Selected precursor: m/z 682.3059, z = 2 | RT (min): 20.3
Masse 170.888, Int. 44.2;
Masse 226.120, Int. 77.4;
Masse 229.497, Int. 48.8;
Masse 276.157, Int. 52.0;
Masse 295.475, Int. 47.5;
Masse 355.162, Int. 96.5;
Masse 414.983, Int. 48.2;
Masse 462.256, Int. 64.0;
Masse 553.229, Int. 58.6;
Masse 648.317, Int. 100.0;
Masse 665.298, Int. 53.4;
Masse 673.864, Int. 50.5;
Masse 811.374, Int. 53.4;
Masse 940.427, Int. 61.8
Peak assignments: 648.317 is y6, 355.162 is int PQE, 226.120 is int PQ, 462.256 is y4, 940.427 is y8, 553.229 is b5, 811.374 is y7, 276.157 is y2
Best hit: (pyro)-QSPQEYGESVEK - 90%
Calculated mass: 1362.5939 Da; Precursor mass error: +2.4 ppm; Bonds covered: 5 of 11; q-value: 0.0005

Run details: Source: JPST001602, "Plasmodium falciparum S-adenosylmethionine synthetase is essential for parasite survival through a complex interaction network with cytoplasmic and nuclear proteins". Sample conditions: organism: Plasmodium falciparum; strain: NF54; extract: streptavidin pull-down of biotinylated proteins; method: nanoLC-MS/MS Orbitrap Exploris 480 DDA positive mode. Digested with trypsin. Frag. method: HCD.